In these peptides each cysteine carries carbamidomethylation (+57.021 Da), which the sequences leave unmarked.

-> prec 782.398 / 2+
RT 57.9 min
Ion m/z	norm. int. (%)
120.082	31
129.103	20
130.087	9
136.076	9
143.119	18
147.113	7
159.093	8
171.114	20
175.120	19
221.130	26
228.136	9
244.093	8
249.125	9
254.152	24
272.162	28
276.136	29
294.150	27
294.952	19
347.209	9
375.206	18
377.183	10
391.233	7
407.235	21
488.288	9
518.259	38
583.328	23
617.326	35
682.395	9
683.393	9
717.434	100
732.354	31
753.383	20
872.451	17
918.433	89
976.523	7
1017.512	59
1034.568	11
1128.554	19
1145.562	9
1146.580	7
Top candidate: GITFQVWDVGGQEK, 0.99
Monoisotopic mass: 1562.7729 Da
Intensity explained: 60%
Cleavages seen: 9 of 13
Protein's organism: Homo sapiens
Observed mass: 1562.781 Da
Order not fixed by the main ion series: G1-I2, G10-E13
Assigned peaks:
147.11 y1
518.26 y5
617.33 y6
732.35 y7
918.43 y8
1017.51 y9
1145.56 y10
171.11 b2
272.16 b3
129.10 y1-18
130.09 y1-17
254.15 b3-18
143.12 a2
221.13 internal TF-28
228.14 internal QV
249.13 internal TF
276.14 internal FQ
375.21 internal FQV
377.18 internal TFQ
120.08 imm F
159.09 imm W

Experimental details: The biological source of the sample is Homo sapiens. The digest was prepared with trypsin. Peptide fragmentation: HCD.